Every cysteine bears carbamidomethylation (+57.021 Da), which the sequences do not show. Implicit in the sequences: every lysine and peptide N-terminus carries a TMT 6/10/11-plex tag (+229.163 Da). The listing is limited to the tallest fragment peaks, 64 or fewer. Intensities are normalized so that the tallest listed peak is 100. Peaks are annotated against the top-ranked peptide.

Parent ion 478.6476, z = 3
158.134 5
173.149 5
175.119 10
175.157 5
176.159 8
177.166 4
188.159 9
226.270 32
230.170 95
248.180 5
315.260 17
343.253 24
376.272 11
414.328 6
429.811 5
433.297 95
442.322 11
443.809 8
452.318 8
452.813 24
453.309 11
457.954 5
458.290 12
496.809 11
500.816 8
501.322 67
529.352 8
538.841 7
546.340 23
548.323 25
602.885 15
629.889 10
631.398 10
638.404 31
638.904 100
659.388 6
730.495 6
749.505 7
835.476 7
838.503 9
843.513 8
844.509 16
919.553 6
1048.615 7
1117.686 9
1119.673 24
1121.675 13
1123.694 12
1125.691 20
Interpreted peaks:
376.272: y1 +K
433.297: y2 +G
548.323: y3 +D
496.809: y5++ +SK
546.340: y6++ +V
343.253: b1 +L
442.322: b2 +V
529.352: b3 +S
443.809: b4++ +K
501.322: b5++ +D
315.260: a1
414.328: a2
659.388: int. VSKD
230.170: tag ion
Suggested sequence: LVSKDGK
Reliability: 0.99
Mods: only the fixed ones
Chemical formula: C56[13C]12H119N12[15N]3O17
Calculated monoisotopic mass: 1432.9222 Da
Mass error: -0.9 ppm
Bonds covered: 6 of 6
Protein: Nucleolin (NCL, P19338)
Location: 421-427
Species: Homo sapiens
Observed mass: 1432.921 Da
Order not shown by the fragments: none

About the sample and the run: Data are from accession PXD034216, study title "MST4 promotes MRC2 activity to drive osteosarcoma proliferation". The sample was prepared from Homo sapiens. Digested with trypsin. The spectra come from Orbitrap Fusion, and fragmentation was by HCD.